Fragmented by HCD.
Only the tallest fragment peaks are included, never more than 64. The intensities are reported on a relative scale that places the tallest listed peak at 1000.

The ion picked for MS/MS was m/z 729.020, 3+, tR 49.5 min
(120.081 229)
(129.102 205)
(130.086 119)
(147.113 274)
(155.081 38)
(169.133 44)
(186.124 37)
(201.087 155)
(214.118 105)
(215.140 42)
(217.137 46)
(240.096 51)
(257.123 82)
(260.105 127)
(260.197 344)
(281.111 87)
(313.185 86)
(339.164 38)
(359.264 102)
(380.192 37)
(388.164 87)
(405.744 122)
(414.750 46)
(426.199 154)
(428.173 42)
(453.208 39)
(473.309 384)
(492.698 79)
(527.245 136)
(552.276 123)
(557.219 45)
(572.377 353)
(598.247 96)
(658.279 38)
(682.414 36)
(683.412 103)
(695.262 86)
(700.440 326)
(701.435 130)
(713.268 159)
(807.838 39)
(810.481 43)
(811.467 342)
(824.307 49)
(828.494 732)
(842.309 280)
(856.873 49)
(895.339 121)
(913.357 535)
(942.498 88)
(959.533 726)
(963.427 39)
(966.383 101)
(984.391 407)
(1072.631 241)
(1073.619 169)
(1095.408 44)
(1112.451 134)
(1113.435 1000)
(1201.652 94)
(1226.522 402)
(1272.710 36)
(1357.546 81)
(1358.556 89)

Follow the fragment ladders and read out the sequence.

For precursor m/z 729.020 and charge 3+: neutral mass 2184.038 Da.

y series, C-terminal residue first, counted from water plus a proton (19.018):
y1 147.113: +128.095 = K
y2 260.197: +113.084 = L/I
y3 359.264: +99.067 = V
y4 473.309: +114.045 = N
y5 572.377: +99.068 = V
y6 700.440: +128.063 = Q
y7 828.494: +128.054 = Q
y8 959.533: +131.039 = M
y9 1072.631: +113.098 = L/I
y11 1272.710: +200.079 = perhaps A + E (order unknown)
Last y -> MH+ (whole peptide): 912.34 = a gap of unknown composition

Start at 1.007 (a proton) and follow the b series from the N-terminus:
b2 155.081: +154.074 = perhaps G + P (order unknown)
b ion 426.199: +271.118 = perhaps D + R (order unknown)
b ion 598.247: +172.048 = perhaps D + G (order unknown)
b ion 713.268: +115.021 = D
b ion 842.309: +129.041 = E
b ion 913.357: +71.048 = A
b ion 984.391: +71.034 = A
b ion 1113.435: +129.044 = E
b ion 1226.522: +113.087 = L/I
b ion 1357.546: +131.024 = M

Sequence with mass gaps: {154.074}{271.118}{172.048}DEAAELMQQVNVLK. Leu and Ile weigh the same, so both are written L.

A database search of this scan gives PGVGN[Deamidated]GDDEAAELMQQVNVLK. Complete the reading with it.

The gap of 154.074 is PG, calculated 154.074.
The gap of 271.118 is VGN[Deamidated], calculated 271.117.
The gap of 172.048 is GD, calculated 172.048.
Whole peptide: calculated 2184.037 Da, measured 2184.038.

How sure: near certain, 99%
Assignments: 129.102 y1-H2O | 130.086 y1-NH3 | 147.113 y1 | 155.081 b2 | 186.124 int. VN-CO | 201.087 int. EA | 214.118 int. VN | 257.123 int. QQ | 260.105 int. MQ | 260.197 y2 | 313.185 int. VNV | 359.264 y3 | 388.164 int. MQQ | 414.750 y7++ | 426.199 b5 | 473.309 y4 | 572.377 y5 | 598.247 b7 | 683.412 y6-NH3 | 695.262 b8-H2O | 700.440 y6 | 713.268 b8 | 811.467 y7-NH3 | 824.307 b9-H2O | 828.494 y7 | 842.309 b9 | 895.339 b10-H2O | 913.357 b10 | 942.498 y8-NH3 | 959.533 y8 | 966.383 b11-H2O | 984.391 b11 | 1072.631 y9 | 1095.408 b12-H2O | 1113.435 b12 | 1201.652 y10 | 1226.522 b13 | 1272.710 y11 | 1357.546 b14 | 1358.556 b14 isotope